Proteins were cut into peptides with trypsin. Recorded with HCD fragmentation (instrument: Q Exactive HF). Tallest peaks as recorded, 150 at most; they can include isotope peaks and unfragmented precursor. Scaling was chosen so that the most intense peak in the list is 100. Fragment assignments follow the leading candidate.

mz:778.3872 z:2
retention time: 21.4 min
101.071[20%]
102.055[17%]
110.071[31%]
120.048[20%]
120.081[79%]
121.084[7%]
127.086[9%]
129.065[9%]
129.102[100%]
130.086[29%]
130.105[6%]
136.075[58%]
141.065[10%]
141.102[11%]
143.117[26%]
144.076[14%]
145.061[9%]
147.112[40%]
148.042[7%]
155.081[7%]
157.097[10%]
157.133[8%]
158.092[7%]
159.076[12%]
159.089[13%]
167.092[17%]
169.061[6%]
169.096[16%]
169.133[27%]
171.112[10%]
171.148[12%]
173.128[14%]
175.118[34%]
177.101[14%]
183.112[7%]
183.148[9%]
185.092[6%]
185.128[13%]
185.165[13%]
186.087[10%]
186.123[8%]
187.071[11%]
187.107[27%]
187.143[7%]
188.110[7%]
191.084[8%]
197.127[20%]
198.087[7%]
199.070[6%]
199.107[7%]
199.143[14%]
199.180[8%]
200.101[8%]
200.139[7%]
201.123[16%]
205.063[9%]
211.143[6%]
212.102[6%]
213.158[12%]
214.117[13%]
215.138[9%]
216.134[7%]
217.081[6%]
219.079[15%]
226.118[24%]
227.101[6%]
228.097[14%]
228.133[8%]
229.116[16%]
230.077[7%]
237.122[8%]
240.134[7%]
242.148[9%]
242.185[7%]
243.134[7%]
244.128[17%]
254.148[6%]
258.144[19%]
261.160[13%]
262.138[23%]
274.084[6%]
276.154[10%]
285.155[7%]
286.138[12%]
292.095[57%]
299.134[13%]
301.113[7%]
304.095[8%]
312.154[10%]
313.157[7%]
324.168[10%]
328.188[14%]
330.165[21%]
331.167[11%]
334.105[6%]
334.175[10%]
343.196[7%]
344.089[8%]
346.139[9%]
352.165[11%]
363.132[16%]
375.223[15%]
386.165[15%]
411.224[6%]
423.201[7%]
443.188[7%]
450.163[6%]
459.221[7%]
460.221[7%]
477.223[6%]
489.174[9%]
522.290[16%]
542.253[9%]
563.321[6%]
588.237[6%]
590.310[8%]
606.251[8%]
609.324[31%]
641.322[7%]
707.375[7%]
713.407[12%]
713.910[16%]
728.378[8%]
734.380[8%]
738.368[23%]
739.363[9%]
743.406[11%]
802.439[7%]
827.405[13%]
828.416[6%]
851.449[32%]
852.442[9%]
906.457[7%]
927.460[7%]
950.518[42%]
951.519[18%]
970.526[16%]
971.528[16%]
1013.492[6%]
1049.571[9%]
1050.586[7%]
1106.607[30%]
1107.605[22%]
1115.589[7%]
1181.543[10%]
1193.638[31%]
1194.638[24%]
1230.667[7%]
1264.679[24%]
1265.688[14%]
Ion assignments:
y1 +K	147.112
y2 +D	262.138
y3 +L	375.223
y4 +F	522.290
y5 +S	609.324
y6 +E	738.368
y7 +I	851.449
y8 +V	950.518
y10 +GV	1106.607
y11 +S	1193.638
y12 +A	1264.679
b2 +SG	145.061
b3 +M[+15.9949]	292.095
b4 +A	363.132
b5 +S	450.163
b7 +GV	606.251
b12	1181.543
y1-18	129.102
y1-17	130.086
y2-18	244.128
b3-64	228.097
b3-18	274.084
b4-64	299.134
b5-64	386.165
b6-64	443.188
b6-18	489.174
b7-64	542.253
b7-18	588.237
b8-64	641.322
IES-18 internal	312.154
IES internal	330.165
SGVV internal	343.196
immonium E	102.055
immonium F	120.081
immonium F+i	121.084
y1-18+i	130.105
y8+i	951.519
y10+i	1107.605
y11+i	1194.638
y12+i	1265.688
Assignment: SGM[+15.9949]ASGVVIESFLDK - near certain, 99%
Mods: oxidation on M3; Elemental formula: C67H110N16O24S; Calculated monoisotopic mass: 1554.7600 Da; Backbone bonds with an ion: 12 of 14; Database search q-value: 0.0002; Order taken from the database: S1-G2, G6-V7